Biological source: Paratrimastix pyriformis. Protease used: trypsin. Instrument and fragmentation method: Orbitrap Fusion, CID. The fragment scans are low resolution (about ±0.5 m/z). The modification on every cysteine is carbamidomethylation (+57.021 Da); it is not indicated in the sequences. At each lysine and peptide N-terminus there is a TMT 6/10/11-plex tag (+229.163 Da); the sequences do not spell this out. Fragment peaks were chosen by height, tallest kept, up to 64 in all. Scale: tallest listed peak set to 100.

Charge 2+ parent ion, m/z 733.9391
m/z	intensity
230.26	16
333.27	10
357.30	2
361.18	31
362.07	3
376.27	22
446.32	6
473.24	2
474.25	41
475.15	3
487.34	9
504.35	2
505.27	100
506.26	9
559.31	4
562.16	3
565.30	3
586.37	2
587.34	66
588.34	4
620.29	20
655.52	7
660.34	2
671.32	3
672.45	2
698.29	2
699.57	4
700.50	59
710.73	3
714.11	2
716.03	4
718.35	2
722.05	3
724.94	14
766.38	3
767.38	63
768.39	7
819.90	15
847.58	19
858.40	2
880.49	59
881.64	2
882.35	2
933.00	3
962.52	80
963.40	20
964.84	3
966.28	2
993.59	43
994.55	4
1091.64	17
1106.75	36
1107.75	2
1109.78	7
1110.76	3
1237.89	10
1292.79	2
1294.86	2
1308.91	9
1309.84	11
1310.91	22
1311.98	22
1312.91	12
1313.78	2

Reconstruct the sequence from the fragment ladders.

Since the precursor at m/z 733.9391 has charge 2+, its neutral mass is 1465.864 Da.

Take water plus a proton (19.018) as the start and read the y series from the C-terminus:
y1 376.27: +357.25 = K(+229.16)
y2 505.27: +129.00 = E
y3 620.29: +115.02 = D
y4 767.38: +147.09 = F
y5 880.49: +113.11 = L/I
y6 993.59: +113.10 = L/I
y7 1106.75: +113.16 = L/I
The last y ion falls 360.12 short of MH+, which corresponds to M with the terminal +229.16

b fragments, read from the N-terminus, starting with one proton (1.007):
b1 361.18: +360.17 = M with the terminal +229.16
b2 474.25: +113.07 = L/I
b3 587.34: +113.09 = L/I
b4 700.50: +113.16 = L/I
b5 847.58: +147.08 = F
b6 962.52: +114.94 = D
b7 1091.64: +129.12 = E
What is left from the last b ion to MH+ less water: 357.22 = K(+229.16)

The match is the peptide MLLIFDEK. Its calculated mass is 1465.862 Da. The masses do not tell L from I, so that choice is not read from the ladders.

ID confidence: 99%
Peak labels: 376.27 y1 | 505.27 y2 | 620.29 y3 | 767.38 y4 | 880.49 y5 | 993.59 y6 | 1106.75 y7 | 361.18 b1 | 474.25 b2 | 587.34 b3 | 700.50 b4 | 847.58 b5 | 962.52 b6 | 1091.64 b7 | 487.34 y2-H2O | 333.27 a1 | 446.32 a2 | 559.31 a3 | 724.94 p-H2O++ | 362.07 b1 M+1 | 475.15 b2 M+1 | 506.26 y2 M+1 | 588.34 b3 M+1 | 768.39 y4 M+1 | 881.64 y5 M+1 | 963.40 b6 M+1 | 994.55 y6 M+1 | 1107.75 y7 M+1